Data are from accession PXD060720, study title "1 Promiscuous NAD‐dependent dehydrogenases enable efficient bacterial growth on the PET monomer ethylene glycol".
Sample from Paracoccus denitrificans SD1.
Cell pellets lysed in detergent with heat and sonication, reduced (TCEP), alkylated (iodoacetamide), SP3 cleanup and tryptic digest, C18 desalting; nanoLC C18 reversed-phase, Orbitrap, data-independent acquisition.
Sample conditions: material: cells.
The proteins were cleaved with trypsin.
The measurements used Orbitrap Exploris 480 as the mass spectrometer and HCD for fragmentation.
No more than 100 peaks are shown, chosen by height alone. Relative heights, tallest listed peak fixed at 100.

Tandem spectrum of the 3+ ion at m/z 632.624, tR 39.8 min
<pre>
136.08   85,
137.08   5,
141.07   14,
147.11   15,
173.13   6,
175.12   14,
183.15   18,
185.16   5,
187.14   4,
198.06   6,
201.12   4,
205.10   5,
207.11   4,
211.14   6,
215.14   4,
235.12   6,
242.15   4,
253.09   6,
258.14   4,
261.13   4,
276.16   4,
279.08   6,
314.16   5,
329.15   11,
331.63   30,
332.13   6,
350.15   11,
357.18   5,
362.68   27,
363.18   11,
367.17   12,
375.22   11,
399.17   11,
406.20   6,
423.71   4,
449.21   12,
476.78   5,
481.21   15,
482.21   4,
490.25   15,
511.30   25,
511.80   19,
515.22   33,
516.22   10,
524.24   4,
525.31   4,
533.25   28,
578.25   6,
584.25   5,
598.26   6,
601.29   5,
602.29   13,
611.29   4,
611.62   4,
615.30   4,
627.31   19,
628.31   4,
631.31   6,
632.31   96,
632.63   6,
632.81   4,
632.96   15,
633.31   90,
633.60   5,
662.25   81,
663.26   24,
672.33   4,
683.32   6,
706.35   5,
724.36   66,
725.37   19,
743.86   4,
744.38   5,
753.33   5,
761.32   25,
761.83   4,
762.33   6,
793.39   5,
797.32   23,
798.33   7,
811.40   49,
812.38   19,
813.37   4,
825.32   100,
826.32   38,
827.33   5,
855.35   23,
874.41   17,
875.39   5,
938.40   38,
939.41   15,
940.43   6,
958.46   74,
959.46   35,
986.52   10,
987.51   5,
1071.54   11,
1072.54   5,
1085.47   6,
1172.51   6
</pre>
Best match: RNEDM[Oxidation]YLFSPHDVEK, probability 0.99
Monoisotopic mass: 1894.8520 Da | Cleavages seen: 11 of 14 | Observed mass: 1894.850 Da | Order not shown by the fragments: R1-D4
Interpreted peaks: 136.08 -> Y immonium, 137.08 -> Y immonium iso1, 147.11 -> y1, 235.12 -> PH internal, 253.09 -> HD internal, 258.14 -> y2-H2O, 276.16 -> y2, 314.16 -> y5^2, 331.63 -> b5^2, 332.13 -> b5^2 iso1, 350.15 -> PHD internal, 362.68 -> y6^2, 363.18 -> y6^2 iso1, 375.22 -> y3, 406.20 -> y7^2, 449.21 -> PHDV internal, 481.21 -> HDVE internal, 482.21 -> HDVE internal iso1, 490.25 -> y4, 515.22 -> b4, 516.22 -> b4 iso1, 578.25 -> PHDVE internal, 598.26 -> b5-CH4SO, 611.29 -> precursor-CH4SO^3, 611.62 -> precursor-CH4SO^3 iso1, 627.31 -> y5, 662.25 -> b5, 663.26 -> b5 iso1, 706.35 -> y6-H2O, 724.36 -> y6, 725.37 -> y6 iso1, 761.32 -> b12^2, 761.83 -> b12^2 iso1, 762.33 -> b12^2 iso2, 793.39 -> y7-H2O, 797.32 -> a6, 798.33 -> a6 iso1, 811.40 -> y7, 825.32 -> b6, 826.32 -> b6 iso1, 827.33 -> b6 iso2, 874.41 -> b7-CH4SO, 875.39 -> b14^2, 938.40 -> b7, 939.41 -> b7 iso1, 958.46 -> y8, 959.46 -> y8 iso1, 1071.54 -> y9, 1072.54 -> y9 iso1, 1085.47 -> b8, 1172.51 -> b9